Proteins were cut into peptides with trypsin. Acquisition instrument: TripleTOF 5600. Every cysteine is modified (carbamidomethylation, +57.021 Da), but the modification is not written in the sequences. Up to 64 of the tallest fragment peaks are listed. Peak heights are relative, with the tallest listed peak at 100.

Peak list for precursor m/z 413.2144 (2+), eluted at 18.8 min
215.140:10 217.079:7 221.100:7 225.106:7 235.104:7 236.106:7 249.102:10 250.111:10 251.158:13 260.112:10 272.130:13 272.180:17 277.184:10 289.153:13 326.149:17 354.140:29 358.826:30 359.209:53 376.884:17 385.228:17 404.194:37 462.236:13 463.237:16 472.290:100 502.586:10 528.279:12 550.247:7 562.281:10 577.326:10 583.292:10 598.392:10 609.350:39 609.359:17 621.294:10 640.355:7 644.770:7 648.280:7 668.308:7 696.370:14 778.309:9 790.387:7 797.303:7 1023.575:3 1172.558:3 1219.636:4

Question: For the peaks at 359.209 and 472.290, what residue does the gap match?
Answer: A residue mass of 113.084, that of leucine or isoleucine (L/I), matches the observed gap of 113.081.

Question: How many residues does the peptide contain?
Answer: It contains 7 residues.

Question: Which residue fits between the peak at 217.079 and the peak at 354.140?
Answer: With a residue mass of 137.059, histidine (H) matches the gap of 137.061.

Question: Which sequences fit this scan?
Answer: [Acetyl]-SSHLSPR
Match probability: 0.95

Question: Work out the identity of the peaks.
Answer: 217.08 b2; 225.11 b4-H2O 2+; 326.15 a3; 354.14 b3; 359.21 y3; 472.29 y4; 609.35 y5; 696.37 y6

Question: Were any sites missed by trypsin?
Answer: There are none.

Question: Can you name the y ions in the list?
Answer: y3, y4, y5 and y6.

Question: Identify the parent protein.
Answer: cGMP-dependent protein kinase interacting domain-containing protein (LOC110494720, A0A8C7NRJ1), residues 2 to 8.